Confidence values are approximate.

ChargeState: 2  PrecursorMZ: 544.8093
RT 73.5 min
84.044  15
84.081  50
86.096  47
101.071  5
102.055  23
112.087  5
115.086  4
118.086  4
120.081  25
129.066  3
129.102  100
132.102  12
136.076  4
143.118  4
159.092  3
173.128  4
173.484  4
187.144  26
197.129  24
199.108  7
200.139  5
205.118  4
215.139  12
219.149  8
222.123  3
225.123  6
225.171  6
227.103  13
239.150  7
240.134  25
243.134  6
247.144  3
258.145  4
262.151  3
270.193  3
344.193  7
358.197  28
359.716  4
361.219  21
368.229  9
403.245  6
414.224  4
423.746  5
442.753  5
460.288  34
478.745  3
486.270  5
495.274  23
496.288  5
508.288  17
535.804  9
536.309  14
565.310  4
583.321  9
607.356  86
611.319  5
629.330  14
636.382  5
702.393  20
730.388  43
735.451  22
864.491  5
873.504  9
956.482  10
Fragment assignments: 118.086 [y1], 205.118 [y2], 361.219 [y3], 460.288 [y4], 607.356 [y5], 735.451 [y6], 368.229 [y6++], 864.491 [y7], 225.123 [b2], 629.330 [b5], 442.753 [b7++], 486.270 [b8++], 344.193 [y3-NH3], 359.716 [y6-NH3++], 423.746 [y7-H2O++], 611.319 [b5-H2O], 84.044 [a1], 197.129 [a2], 535.804 [p-H2O++], 403.245 [int. FVR], 84.081 [Imm-K-NH3], 86.096 [Imm-L/I], 101.071 [Imm-Q], 102.055 [Imm-E], 112.087 [Imm-R-NH3], 120.081 [Imm-F]
Possible sequences:
- (-17.03)-QLEKFVRSV (99%)
Modifications: cyclisation to pyroglutamate on the N-terminus
Theoretical neutral mass: 1087.6026 Da
Bond coverage: 7 of 8
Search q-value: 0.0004
From protein: Delta(24)-sterol reductase (DHCR24, Q15392)
Protein's organism: Homo sapiens
Order taken from the database: Q1-L2

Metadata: The sample was sourced from Homo sapiens. No protease was used to prepare these peptides. For these measurements the instrument was Orbitrap Fusion and fragmentation was done by HCD.